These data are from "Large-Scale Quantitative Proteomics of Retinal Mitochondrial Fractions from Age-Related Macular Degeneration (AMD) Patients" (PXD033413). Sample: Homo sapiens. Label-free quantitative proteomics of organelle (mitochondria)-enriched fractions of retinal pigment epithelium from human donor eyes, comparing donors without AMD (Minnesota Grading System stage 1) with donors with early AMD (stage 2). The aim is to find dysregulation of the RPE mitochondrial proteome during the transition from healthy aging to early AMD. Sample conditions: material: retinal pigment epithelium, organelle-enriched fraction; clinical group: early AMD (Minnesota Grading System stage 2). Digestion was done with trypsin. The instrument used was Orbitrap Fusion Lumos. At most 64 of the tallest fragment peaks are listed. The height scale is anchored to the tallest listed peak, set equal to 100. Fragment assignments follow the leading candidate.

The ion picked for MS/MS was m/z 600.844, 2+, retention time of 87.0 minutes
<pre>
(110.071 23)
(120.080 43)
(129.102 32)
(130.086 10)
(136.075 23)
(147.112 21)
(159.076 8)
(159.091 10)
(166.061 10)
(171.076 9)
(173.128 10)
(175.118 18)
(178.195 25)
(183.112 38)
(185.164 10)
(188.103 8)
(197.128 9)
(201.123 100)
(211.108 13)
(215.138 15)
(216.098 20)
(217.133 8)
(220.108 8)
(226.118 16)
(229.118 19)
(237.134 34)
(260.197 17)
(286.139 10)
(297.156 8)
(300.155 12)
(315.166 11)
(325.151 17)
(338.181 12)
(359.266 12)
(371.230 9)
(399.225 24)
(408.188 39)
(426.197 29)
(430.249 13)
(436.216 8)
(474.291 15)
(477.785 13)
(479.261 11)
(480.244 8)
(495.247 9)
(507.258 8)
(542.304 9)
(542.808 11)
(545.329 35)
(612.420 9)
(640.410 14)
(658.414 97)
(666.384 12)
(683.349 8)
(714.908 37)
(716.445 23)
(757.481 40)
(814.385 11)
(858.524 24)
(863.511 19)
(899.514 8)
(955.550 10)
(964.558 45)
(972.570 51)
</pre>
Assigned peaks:
y(1) +K: 147.112
y(2) +I: 260.197
y(3) +V: 359.266
y(4) +D: 474.291
y(5) +A: 545.329
y(6) +L: 658.414
y(7) +V: 757.481
y(8) +T: 858.524
y(9) +N: 972.570
b(2) +EV: 229.118
y(1)-18: 129.102
y(1)-17: 130.086
y(6)-18: 640.410
y(9)-17: 955.550
y(9)-18(2+): 477.785
b(2)-18: 211.108
b(3)-18: 325.151
b(4)-18: 426.197
a(2): 201.123
a(3): 315.166
internal NT-28: 188.103
internal NT: 216.098
internal ADV: 286.139
internal LAD: 300.155
internal VLAD: 399.225
Best candidate: EVNTVLADVIK, confident, 99%
Modifications: none; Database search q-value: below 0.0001; Protein: VPS35 endosomal protein-sorting factor-like (VPS35L, Q7Z3J2); Protein's organism: Homo sapiens; Order not shown by the fragments: E1-V2